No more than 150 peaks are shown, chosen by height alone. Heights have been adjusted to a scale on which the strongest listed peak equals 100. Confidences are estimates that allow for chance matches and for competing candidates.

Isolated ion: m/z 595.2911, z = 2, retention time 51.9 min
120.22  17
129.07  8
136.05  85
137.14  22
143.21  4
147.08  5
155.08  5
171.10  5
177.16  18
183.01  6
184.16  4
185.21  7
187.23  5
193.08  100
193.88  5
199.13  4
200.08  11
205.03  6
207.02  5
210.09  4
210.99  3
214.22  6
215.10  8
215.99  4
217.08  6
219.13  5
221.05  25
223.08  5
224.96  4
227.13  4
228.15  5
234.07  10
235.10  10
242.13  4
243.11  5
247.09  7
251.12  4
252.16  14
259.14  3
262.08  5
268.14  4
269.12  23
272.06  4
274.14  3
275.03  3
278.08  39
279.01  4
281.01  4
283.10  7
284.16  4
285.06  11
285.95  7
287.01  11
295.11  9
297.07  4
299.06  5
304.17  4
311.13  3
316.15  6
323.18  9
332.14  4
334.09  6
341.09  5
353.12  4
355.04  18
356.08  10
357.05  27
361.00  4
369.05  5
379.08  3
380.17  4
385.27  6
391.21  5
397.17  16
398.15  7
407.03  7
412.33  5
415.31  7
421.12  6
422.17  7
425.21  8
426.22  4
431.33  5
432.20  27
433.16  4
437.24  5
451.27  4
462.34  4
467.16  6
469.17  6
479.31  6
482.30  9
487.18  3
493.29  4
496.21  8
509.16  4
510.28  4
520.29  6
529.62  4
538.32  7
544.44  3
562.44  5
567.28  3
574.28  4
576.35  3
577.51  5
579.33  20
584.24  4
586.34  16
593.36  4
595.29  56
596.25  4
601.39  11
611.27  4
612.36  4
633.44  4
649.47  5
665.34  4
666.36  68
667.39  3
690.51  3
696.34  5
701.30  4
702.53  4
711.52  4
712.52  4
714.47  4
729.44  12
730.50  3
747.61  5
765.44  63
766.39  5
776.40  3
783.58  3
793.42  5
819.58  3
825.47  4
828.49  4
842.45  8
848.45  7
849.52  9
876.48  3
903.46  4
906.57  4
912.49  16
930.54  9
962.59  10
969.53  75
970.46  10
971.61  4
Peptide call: GYGFVSFYNK[+8.0142]
Reliability: 99%
Modified residues: a heavy SILAC label on K10
Precursor mass error: -1.6 ppm
Share of listed intensity explained: 45%
Cleavages seen: 8 of 9
From protein: Nucleolysin TIAR (TIAL1, Q01085)
Residues: 139-148
Observed mass: 1188.568 Da
Peak labels: 193.08: a2, 136.05: imm Y, 969.53: y8, 666.36: y5, 765.44: y6, 278.08: b3, 432.20: y3, 221.05: b2, 269.12: y2, 579.33: y4, 120.22: imm F, 397.17: a4, 586.34: precursor-H2O++, 912.49: y7, 252.16: y2-NH3, 970.46: y8 13C, 425.21: b4, 155.08: y1, 766.39: y6 13C, 433.16: y3 13C, 903.46: b8-H2O, 611.27: b6, 667.39: y5 13C

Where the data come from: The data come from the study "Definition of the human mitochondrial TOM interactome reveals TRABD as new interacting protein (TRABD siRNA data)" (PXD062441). The origin of the sample is Homo sapiens. The sample: strain: HEK293 Flp-In T-REx; material: whole cell lysate; medium: SILAC DMEM high glucose with 10% dialyzed FBS; time: 72 h after siRNA transfection; silac mix: TRABD siRNA versus non-targeting siRNA. The protease used was trypsin. Instrument and fragmentation method: Orbitrap Ascend, HCD. MS2 resolution: low (0.5 m/z tolerance).